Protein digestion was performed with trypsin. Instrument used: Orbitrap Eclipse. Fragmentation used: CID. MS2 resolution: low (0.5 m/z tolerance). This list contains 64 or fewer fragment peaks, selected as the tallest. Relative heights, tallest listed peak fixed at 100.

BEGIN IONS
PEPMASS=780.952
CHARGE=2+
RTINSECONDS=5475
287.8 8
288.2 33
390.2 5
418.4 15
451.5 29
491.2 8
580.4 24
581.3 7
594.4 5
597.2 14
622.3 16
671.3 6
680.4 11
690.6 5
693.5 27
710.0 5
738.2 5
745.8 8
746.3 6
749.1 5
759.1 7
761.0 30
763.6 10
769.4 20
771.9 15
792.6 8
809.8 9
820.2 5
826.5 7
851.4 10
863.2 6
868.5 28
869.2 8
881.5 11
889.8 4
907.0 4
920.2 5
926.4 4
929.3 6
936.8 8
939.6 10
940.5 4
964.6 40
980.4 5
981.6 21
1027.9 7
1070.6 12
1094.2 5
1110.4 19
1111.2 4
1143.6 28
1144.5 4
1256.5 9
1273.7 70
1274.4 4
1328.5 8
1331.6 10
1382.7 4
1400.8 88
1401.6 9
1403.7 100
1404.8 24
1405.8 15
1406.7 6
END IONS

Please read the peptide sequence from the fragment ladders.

The precursor at m/z 780.952, charge 2+, has a neutral mass of 1559.889 Da.

From a start of water plus a proton (19.018), the y ions read from the C-terminal end:
y1 451.5: +432.5 = K(+304.21)
y2 580.4: +128.9 = E
y3 693.5: +113.1 = L/I
y4 792.6: +99.1 = V
y5 939.6: +147.0 = F
y6 1070.6: +131.0 = M
From the last y ion up to MH+: 490.3 = a gap (could be W, or A + D, or E + G, or S + V, after taking off the terminal +304.21, in either order)

b series, read from the N-terminus, starting from a proton (1.007):
b 491.2: +490.2 = a gap (could be W, or A + D, or E + G, or S + V, after taking off the terminal +304.21, in either order)
b 622.3: +131.1 = M
b 769.4: +147.1 = F
b 868.5: +99.1 = V
b 981.6: +113.1 = L/I
b 1110.4: +128.8 = E
Last b ion to MH+ minus water: 432.5 = K(+304.21)

Combined: (490.2 Da)MFVLEK[+304.2071]. These steps give only the mass of each gap. L is written for L/I.

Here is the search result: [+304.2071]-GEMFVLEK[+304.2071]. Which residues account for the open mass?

490.2: [+304.2071]-GE, 490.271 by calculation
The peptide's calculated mass is 1559.888 Da.

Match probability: 0.99
Peak assignments: 451.5 y1 | 491.2 b2 | 580.4 y2 | 581.3 y2 iso1 | 594.4 a3 | 622.3 b3 | 693.5 y3 | 769.4 b4 | 771.9 parent-H2O++ | 792.6 y4 | 868.5 b5 | 939.6 y5 | 940.5 y5 iso1 | 981.6 b6 | 1070.6 y6 | 1110.4 b7